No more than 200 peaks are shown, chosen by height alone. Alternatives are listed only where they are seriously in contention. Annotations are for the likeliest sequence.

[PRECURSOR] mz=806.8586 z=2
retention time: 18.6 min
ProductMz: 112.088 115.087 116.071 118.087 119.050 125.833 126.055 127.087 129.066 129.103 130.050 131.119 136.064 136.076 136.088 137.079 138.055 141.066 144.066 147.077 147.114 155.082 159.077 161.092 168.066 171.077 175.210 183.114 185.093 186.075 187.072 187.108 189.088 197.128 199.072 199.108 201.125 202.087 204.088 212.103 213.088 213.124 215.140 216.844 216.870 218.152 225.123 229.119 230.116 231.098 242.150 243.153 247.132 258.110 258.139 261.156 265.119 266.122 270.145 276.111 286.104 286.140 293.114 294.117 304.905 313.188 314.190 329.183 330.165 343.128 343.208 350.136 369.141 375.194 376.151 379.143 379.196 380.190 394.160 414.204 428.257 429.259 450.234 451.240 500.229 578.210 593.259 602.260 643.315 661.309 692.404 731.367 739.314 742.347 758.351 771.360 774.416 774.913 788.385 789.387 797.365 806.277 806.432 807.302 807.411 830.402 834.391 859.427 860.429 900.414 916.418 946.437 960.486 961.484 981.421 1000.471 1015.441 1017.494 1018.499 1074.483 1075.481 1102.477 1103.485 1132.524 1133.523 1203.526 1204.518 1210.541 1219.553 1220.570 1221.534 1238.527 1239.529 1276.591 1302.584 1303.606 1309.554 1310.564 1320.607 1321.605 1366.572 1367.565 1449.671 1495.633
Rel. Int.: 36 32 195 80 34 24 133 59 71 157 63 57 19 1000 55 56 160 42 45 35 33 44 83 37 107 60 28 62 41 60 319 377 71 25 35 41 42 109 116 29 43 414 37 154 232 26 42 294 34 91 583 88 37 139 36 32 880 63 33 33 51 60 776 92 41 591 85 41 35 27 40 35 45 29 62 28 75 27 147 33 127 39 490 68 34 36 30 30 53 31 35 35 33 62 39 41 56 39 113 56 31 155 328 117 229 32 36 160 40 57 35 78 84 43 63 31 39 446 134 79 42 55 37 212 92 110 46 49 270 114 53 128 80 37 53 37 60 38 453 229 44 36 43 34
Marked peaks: 118.087 = y1+ +V, 247.132 = y2+ +E, 375.194 = y4+ +AG, 788.385 = y7+ +RQE, 859.427 = y8+ +A, 960.486 = y9+ +T, 1017.494 = y10+ +G, 1132.524 = y11+ +D, 1219.553 = y12+ +S, 1320.607 = y13+ +T, 293.114 = b2+ +YE, 394.160 = b3+ +T, 981.421 = b9+, 1238.527 = b11+ +QE, 1309.554 = b12+ +A, 1366.572 = b13+ +G, 1495.633 = b14+ +E, 229.119 = y2-H2O+, 286.140 = y3-H2O+, 771.360 = y7-NH3+, 1000.471 = y10-NH3+, 1302.584 = y13-H2O+, 376.151 = b3-H2O+, 578.210 = b5-H2O+, 739.314 = b14-H2O++, 265.119 = a2+, 1210.541 = a11+, 129.066 = AG internal, 141.066 = GT-H2O internal, 159.077 = GT internal, 161.092 = TS-CO internal, 171.077 = TS-H2O internal, 187.072 = GE internal, 189.088 = TS internal, 212.103 = GTA-H2O internal, 213.088 = ET-H2O internal, 230.116 = GTA internal, 231.098 = ET internal, 258.110 = QE internal, 112.088 = immonium R-NH3, 136.076 = immonium Y, 137.079 = immonium Y 13C, 266.122 = a2+ 13C, 294.117 = b2+ 13C, 789.387 = y7+ 13C, 860.429 = y8+ 13C, 961.484 = y9+ 13C, 1018.499 = y10+ 13C, 1133.523 = y11+ 13C, 1239.529 = b11+ 13C, 1310.564 = b12+ 13C, 1321.605 = y13+ 13C, 1367.565 = b13+ 13C
Matches:
#1 YETSDGTARQEAGEV (0.99)
Mods: none; Formula: C65H101N19O29; Precursor mass error: +0.9 ppm; Matched intensity: 49%; Protein match: Uncharacterized protein (HERILL_LOCUS6156, A0A7R8ULS8); Location: 44-58; Organism: Hermetia illucens; Observed mass: 1611.703 Da

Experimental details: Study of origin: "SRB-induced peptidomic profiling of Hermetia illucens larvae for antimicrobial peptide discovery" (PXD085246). The sample material stems from Hermetia illucens. No protease digestion was performed before the peptides were measured. Instrument and fragmentation method: Q Exactive HF-X, HCD.